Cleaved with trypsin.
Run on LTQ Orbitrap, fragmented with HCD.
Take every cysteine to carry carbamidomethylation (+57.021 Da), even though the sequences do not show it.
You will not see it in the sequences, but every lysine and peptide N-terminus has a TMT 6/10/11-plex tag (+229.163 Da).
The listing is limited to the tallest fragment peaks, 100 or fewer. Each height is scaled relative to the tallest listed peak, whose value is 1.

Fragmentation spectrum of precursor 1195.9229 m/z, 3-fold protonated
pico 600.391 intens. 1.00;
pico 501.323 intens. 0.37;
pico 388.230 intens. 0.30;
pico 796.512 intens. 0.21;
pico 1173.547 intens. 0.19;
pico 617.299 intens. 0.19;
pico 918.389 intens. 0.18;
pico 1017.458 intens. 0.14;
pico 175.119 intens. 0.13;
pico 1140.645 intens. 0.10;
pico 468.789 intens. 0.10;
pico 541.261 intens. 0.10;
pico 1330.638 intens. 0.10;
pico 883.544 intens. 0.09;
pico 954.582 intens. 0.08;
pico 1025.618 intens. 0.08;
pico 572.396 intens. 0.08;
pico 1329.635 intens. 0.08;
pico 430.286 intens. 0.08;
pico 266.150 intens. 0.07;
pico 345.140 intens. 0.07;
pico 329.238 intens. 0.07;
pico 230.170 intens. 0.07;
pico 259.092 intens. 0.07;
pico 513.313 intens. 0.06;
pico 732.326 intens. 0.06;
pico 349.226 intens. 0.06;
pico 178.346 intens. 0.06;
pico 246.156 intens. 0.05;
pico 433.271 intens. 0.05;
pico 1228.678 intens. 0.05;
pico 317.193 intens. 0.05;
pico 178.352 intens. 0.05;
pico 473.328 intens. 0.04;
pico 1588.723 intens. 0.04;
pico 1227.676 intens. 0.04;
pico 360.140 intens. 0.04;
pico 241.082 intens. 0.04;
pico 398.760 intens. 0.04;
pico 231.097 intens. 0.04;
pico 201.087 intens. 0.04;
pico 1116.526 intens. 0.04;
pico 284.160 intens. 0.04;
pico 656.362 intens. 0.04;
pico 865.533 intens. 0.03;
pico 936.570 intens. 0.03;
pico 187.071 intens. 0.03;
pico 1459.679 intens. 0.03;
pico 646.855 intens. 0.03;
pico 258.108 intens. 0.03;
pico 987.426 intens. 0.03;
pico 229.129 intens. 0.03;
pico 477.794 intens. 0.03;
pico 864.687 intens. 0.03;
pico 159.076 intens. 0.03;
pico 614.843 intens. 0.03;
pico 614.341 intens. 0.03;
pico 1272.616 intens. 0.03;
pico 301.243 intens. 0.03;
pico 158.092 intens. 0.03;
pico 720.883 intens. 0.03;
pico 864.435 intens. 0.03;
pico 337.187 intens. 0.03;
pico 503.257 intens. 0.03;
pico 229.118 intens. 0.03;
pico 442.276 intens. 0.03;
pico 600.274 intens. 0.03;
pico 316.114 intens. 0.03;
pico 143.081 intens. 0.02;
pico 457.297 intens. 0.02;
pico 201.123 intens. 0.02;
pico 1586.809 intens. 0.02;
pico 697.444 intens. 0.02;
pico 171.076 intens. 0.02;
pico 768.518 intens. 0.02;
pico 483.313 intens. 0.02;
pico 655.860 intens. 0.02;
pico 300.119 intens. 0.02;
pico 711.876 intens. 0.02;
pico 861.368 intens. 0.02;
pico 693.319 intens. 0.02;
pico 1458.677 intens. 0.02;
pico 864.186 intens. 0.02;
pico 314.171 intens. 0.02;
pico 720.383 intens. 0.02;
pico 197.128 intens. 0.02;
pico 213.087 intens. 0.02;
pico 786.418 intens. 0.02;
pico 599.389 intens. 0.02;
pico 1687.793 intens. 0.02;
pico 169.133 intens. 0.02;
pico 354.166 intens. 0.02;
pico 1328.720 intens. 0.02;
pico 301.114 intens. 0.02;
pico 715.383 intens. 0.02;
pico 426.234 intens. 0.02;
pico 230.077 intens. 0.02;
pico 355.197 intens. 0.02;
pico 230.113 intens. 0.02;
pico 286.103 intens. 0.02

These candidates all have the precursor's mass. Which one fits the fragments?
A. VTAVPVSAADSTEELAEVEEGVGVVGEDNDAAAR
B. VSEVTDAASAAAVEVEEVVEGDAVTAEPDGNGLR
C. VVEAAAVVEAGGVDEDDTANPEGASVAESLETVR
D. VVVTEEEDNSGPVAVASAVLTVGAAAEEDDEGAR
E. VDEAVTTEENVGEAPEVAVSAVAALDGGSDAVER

A, VTAVPVSAADSTEELAEVEEGVGVVGEDNDAAAR. Counting the matched b and y ions gives 28 for A, 2 for B, 2 for C, 3 for D and 3 for E.

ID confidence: 0.99
Explained peaks:
- 600.391: b4
- 501.323: b3
- 388.230: y4
- 796.512: b6
- 1173.547: y12
- 617.299: y6
- 918.389: y9
- 1017.458: y10
- 175.119: y1
- 1140.645: b10
- 541.261: int(PVSAAD)
- 1330.638: y14 iso1
- 883.544: b7
- 954.582: b8
- 1025.618: b9
- 572.396: a4
- 1329.635: y14
- 430.286: b2
- 266.150: int(PVS-H2O)
- 345.140: int(SAAD)
- 329.238: b1
- 230.170: tag ion
- 259.092: int(EE)
- 732.326: y7
- 246.156: y2
- 1228.678: b11 iso1
- 317.193: y3
- 473.328: a3
- 1227.676: b11
- 360.140: int(TEE)
- 241.082: int(EE-H2O)
- 231.097: int(TE)
- 201.087: int(AE)
- 1116.526: y11
- 284.160: int(PVS)
- 865.533: b7-H2O
- 936.570: b8-H2O
- 187.071: int(AD)
- 1459.679: y15 iso1
- 258.108: int(AAD)
- 229.129: y2-NH3
- 159.076: int(SA)
- 1272.616: y13
- 301.243: a1
- 158.092: y1-NH3
- 503.257: y5
- 229.118: int(EV)
- 600.274: y6-NH3
- 316.114: int(EEG)
- 143.081: int(AA)
- 201.123: int(EV-CO)
- 1586.809: b14
- 697.444: b5
- 768.518: a6
- 483.313: b3-H2O
- 861.368: y8
- 1458.677: y15
- 314.171: int(ELA)
- 197.128: int(VP)
- 213.087: int(TE-H2O)
- 169.133: int(VP-CO)
- 1328.720: b12
- 301.114: int(NDA)
- 426.234: int(PVSAA)
- 230.077: int(DN)
- 355.197: int(PVSA)
- 230.113: int(SAA)